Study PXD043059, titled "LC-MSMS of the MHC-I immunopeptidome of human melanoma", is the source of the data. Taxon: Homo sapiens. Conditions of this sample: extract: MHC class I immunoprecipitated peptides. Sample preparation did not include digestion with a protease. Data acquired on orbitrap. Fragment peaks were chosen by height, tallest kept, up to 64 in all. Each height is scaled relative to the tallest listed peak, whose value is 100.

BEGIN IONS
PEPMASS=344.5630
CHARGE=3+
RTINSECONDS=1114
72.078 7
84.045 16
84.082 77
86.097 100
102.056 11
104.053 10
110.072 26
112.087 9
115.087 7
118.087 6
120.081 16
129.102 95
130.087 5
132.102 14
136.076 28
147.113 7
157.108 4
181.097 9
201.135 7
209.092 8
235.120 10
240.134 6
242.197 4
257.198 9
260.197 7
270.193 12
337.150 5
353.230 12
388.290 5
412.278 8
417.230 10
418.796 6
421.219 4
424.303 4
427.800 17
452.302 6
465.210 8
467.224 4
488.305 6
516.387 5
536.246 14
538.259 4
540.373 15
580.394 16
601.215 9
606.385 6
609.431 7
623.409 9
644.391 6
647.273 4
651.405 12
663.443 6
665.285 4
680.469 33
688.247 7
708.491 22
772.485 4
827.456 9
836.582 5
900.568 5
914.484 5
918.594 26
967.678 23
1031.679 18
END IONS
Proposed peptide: RLM[Oxidation]VKKKL [confident]
PTMs: oxidation on M3 | Elemental formula: C46H90N14O10S | Calculated mass: 1030.6685 Da | Mass error: -1.3 ppm | Cleavages seen: 6 of 7 | Stretches of unproven order: R1-L2
Assigned peaks: 86.097: immonium L/I, 84.082: immonium K-NH3, 708.491: b6-CH4SO, 1031.679: p, 580.394: b5-CH4SO, 132.102: y1, 353.230: b3-CH4SO, 270.193: b2, 417.230: b3, 104.053: immonium M, 112.087: immonium R-NH3, 72.078: immonium V, 260.197: y2, 644.391: b5, 452.302: b4-CH4SO, 516.387: y4, 900.568: b7, 836.582: b7-CH4SO, 388.290: y3, 242.197: a2, 772.485: b6